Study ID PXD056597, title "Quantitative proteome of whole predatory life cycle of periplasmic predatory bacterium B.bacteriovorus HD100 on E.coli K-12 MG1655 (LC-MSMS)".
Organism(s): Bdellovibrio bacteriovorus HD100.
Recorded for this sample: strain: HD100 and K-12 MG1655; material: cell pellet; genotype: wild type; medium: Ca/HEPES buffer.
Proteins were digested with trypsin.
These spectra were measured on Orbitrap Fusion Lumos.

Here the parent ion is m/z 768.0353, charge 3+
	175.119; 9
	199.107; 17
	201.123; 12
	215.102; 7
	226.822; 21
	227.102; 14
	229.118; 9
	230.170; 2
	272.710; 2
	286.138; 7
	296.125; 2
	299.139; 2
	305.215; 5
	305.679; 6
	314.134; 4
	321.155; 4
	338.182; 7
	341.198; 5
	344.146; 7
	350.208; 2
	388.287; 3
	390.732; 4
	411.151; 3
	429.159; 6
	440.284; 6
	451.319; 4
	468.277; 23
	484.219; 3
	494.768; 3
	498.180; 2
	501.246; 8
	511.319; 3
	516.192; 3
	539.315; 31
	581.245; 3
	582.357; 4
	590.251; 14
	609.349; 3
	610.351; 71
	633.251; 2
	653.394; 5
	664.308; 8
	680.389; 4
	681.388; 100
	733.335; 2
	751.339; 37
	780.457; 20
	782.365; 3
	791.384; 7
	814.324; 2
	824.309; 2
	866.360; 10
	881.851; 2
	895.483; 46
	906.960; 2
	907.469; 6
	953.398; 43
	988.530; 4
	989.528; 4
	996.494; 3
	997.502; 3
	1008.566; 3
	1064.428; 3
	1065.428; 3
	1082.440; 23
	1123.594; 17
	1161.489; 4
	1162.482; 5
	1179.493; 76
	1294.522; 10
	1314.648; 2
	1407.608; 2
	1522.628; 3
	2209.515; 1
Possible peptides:
1. (tmtpro)-YAAAVDLDPESDSYYYR (0.99)
Mods: a TMTpro tag on the N-terminus | Matched intensity: 86% | Bond coverage: 16 of 16 | Protein match: Putative serine/threonine protein phosphatase (Bd2641, Q6MJX5) | Taxon: Bdellovibrio bacteriovorus | Observed mass: 2301.084 Da | Residues the ladder does not order: none
Annotation:
175.119,y1
199.107,int. PE-CO
201.123,int. DL-CO
215.102,int. VD
227.102,int. PE
229.118,int. DL
286.138,int. AVD
296.125,int. PES-H2O
305.215,intact tag
314.134,int. PES
321.155,y2-NH3
338.182,y2
344.146,int. DLD
429.159,int. DPES
440.284,a1
468.277,b1
484.219,y3-NH3
501.246,y3
511.319,a2
516.192,int. PESDS
539.315,b2
581.245,y9-H2O++
582.357,a3
590.251,y9++
610.351,b3
653.394,a4
664.308,y4
681.388,b4
733.335,y5-H2O
751.339,y5
780.457,b5
866.360,y6
895.483,b6
953.398,y7
1008.566,b7
1064.428,y8-H2O
1065.428,y8-H2O iso1
1082.440,y8
1123.594,b8
1161.489,y9-H2O
1179.493,y9
1294.522,y10
1407.608,y11
1522.628,y12